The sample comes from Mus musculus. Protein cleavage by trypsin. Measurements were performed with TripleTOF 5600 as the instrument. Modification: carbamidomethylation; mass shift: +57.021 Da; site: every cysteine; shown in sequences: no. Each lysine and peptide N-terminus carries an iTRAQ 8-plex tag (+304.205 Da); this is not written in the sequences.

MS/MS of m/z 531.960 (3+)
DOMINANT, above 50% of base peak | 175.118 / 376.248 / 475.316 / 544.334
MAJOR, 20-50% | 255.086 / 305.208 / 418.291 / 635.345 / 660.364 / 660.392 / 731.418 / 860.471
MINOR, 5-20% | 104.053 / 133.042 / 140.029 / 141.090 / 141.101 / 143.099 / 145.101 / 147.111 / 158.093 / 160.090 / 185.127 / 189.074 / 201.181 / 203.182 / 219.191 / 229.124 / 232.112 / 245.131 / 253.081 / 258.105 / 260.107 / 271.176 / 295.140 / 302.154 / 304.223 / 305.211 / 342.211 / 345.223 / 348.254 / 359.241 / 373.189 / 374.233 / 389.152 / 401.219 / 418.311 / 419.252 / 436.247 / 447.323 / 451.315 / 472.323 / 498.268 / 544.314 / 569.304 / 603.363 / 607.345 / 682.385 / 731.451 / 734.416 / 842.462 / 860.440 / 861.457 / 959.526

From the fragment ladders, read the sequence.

The 3+ precursor at m/z 531.960 corresponds to a neutral mass of 1592.858 Da.

y ions: C-terminus first, starting mass water plus a proton (19.018):
y1 175.118: +156.100 = R
y3 359.241: +184.123 = a gap that could be A + L/I
y4 472.323: +113.082 = L/I
y5 603.363: +131.040 = M
y6 660.392: +57.029 = G
y7 731.418: +71.026 = A
y8 860.471: +129.053 = E
y9 959.526: +99.055 = V
Last y ion to MH+: 634.34 = a gap, not read here

b ladder as read from the N-terminus, with a proton (1.007) as the base:
b1 376.248: +375.241 = A with the terminal +304.21
b2 475.316: +99.068 = V
b3 635.345: +160.029 = C(+57.02)
b4 734.416: +99.071 = V

The steps fix AVCVEAGML<gap 184.123>R, where a mass stands for residues that they leave open. L stands for leucine or isoleucine, which have the same mass.

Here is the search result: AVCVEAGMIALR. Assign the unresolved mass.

AL weighs 184.121, for the gap of 184.123.
Peptide mass: 1592.869 Da (calculated).

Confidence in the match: 0.99
Peaks accounted for:
ion	m/z
y1+	175.118
y3+	359.241
y4+	472.323
y5+	603.363
y6+	660.392
y7+	731.418
y8+	860.471
y9+	959.526
b1+	376.248
b2+	475.316
b3+	635.345
b4+	734.416
y1-NH3+	158.093
y2-NH3+	271.176
y3-NH3+	342.211
y8-H2O+	842.462
a1+	348.254
a2+	447.323
a3+	607.345
int. IA	185.127
int. VC-CO	232.112
int. MI	245.131
int. EAG	258.105
int. VC	260.107
int. GMI	302.154
int. AGMI	373.189
immonium M	104.053
immonium C(cam)	133.042
whole tag	305.211